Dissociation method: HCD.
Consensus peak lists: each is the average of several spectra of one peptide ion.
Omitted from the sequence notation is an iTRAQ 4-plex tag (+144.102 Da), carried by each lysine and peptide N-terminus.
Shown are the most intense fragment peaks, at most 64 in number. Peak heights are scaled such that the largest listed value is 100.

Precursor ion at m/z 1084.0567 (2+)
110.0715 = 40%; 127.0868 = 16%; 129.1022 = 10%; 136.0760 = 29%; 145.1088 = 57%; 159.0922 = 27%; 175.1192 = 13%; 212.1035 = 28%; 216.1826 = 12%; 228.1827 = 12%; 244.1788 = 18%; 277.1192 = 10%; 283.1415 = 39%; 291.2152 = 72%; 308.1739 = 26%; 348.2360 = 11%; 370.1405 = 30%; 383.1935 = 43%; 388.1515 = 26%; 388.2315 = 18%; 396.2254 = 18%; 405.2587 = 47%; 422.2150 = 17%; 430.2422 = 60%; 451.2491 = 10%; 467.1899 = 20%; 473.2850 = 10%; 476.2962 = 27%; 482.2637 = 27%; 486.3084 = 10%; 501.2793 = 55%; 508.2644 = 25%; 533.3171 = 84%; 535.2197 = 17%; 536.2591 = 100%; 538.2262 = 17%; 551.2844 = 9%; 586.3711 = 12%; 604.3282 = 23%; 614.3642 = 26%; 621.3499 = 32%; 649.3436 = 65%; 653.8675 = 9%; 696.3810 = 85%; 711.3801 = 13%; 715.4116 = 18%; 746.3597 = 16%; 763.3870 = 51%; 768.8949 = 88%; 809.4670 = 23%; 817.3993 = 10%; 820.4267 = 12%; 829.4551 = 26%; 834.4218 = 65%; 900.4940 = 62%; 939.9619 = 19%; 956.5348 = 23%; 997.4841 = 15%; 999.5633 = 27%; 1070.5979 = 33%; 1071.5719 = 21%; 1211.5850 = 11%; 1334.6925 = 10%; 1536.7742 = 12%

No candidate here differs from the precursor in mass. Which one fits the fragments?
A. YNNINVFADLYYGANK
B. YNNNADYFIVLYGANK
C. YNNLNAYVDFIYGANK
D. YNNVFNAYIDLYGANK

Best fit: C
Compare the matched b and y ions: 10 for A, 9 for B, 15 for C and 9 for D.

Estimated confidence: 99%
Assignments: 136.0760 Imm-Y, 145.1088 intact tag, 291.2152 y1, 308.1739 b1, 388.2315 y2-NH3, 405.2587 y2, 422.2150 b2, 476.2962 y3, 508.2644 a3, 533.3171 y4, 536.2591 b3, 621.3499 a4, 649.3436 b4, 696.3810 y5, 746.3597 b5-NH3, 763.3870 b5, 809.4670 y6, 817.3993 b6-NH3, 834.4218 b6, 956.5348 y7, 997.4841 b7, 1211.5850 b9